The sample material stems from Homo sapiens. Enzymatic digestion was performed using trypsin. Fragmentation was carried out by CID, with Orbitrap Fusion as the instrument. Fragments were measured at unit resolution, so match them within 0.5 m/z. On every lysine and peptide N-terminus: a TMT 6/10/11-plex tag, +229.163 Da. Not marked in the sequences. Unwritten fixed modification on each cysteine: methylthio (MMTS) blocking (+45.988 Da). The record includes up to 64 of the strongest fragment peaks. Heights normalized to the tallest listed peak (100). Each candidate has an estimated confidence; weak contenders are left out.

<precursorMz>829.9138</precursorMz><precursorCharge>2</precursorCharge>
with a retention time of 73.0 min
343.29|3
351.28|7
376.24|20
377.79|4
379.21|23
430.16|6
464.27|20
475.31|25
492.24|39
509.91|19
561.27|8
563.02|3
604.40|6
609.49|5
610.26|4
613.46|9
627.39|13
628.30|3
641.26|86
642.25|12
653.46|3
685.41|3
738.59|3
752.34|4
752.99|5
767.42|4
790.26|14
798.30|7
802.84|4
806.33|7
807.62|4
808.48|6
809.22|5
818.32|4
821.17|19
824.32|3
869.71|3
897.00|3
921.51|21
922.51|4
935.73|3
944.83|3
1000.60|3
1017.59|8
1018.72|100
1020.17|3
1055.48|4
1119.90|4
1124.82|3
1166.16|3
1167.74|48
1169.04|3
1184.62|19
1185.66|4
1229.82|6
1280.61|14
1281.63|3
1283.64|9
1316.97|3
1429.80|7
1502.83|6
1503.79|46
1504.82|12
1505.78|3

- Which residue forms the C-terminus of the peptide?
  K, lysine.

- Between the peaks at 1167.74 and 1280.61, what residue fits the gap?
  Difference 112.87, in line with leucine or isoleucine (L/I) (residue mass 113.08).

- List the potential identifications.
  CICPPGYEVK [99%]

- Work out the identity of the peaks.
  376.24: y(1) | 475.31: y(2) | 604.40: y(3) | 767.42: y(4) | 921.51: y(6) | 1018.72: y(7) | 509.91: y(7)++ | 1167.74: y(8) | 1280.61: y(9) | 379.21: b(1) | 492.24: b(2) | 641.26: b(3) | 1055.48: b(7) | 1184.62: b(8) | 1283.64: b(9) | 806.33: y(5)-H2O | 1000.60: y(7)-H2O | 351.28: a(1) | 464.27: a(2) | 613.46: a(3) | 821.17: p-H2O++ | 642.25: b(3) 13C | 922.51: y(6) 13C | 1185.66: b(8) 13C | 1281.63: y(9) 13C

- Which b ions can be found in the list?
  b1, b2, b3, b7, b8 and b9.